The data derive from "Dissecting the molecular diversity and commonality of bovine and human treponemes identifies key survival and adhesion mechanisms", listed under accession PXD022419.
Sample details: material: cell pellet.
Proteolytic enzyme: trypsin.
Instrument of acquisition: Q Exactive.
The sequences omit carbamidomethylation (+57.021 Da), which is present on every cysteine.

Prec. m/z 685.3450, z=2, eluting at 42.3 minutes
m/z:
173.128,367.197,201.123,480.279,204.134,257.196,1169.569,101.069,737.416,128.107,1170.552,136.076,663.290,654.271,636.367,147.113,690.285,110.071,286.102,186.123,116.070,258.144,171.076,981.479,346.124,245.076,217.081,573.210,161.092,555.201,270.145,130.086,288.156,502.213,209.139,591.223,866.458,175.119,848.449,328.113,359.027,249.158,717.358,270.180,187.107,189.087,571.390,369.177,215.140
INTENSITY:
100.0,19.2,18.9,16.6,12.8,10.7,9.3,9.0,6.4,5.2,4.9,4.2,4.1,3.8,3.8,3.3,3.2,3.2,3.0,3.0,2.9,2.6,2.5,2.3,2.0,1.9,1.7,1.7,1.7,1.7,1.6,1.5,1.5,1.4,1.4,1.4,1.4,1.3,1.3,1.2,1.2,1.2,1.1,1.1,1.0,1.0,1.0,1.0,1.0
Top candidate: TVSTDETGVLYGK
Posterior probability: 99%
Chemical formula: C59H96N14O23
Theoretical neutral mass: 1368.6773 Da
Precursor mass error: -1.3 ppm
Intensity explained: 77%
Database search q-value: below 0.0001
Measured neutral mass: 1368.675 Da
Residues whose order the peaks leave open: T1-V2, G8-V9
Peak assignments:
mz,ion
173.128,a2
367.197,y3
201.123,b2
480.279,y4
204.134,y2
1169.569,y11
737.416,y7
136.076,Imm-Y
636.367,y6
147.113,y1
186.123,y2-H2O
258.144,int. TGV
171.076,int. ST-H2O
981.479,y9
346.124,int. TDE
245.076,int. DE
217.081,int. TD
161.092,int. ST-CO
270.145,b3-H2O
130.086,y1-NH3
288.156,b3
866.458,y8
848.449,y8-H2O
328.113,int. TDE-H2O
270.180,int. GVL
187.107,y2-NH3
189.087,int. ST